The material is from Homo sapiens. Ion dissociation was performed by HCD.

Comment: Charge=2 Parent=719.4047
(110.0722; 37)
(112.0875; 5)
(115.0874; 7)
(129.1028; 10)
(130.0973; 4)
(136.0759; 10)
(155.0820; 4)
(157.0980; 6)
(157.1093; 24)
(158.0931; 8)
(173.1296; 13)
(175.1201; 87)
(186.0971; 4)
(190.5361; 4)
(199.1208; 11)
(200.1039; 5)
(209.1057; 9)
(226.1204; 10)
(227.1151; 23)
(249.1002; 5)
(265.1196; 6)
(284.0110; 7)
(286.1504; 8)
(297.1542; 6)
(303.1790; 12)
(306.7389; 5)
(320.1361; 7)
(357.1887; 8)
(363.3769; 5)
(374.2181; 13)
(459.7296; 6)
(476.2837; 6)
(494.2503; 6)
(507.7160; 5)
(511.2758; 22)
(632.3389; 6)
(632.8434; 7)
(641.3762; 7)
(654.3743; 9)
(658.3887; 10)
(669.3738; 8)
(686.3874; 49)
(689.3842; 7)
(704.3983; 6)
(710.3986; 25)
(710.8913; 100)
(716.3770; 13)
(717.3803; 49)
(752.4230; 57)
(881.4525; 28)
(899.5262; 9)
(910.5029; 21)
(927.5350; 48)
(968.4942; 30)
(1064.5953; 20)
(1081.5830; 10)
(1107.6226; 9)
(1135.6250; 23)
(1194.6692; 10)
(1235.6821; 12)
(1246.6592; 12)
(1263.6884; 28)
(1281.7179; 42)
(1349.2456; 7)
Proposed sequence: RSLLSELQHAQR
Chance of being right: 99%
Mods: none; Molecular formula: C60H104N22O19; Precursor mass error: +7.0 ppm; Bonds covered: 10 of 11; From protein: Guanylate-binding protein 5 (GBP5, Q96PP8); Protein's organism: Homo sapiens; Observed mass: 1436.795 Da
Explained peaks:
mz,ion
110.0722,imm(H)
112.0875,imm(R-NH3)
157.1093,y1-H2O+
158.0931,y1-NH3+
175.1201,y1+
200.1039,int(AQ)
209.1057,int(HA)
227.1151,b2-NH3+
286.1504,y2-NH3+
303.1790,y2+
357.1887,y3-NH3+
374.2181,y3+
494.2503,y4-NH3+
511.2758,y4+
632.3389,b11++
632.8434,y11-NH3++
658.3887,a6+
686.3874,b6+
710.3986,precursor-H2O++
710.8913,precursor-NH3++
752.4230,y6+
881.4525,y7+
910.5029,b8-NH3+
927.5350,b8+
968.4942,y8+
1064.5953,b9+
1081.5830,y9+
1135.6250,b10+
1194.6692,y10+
1246.6592,b11-NH3+
1263.6884,b11+
1281.7179,y11+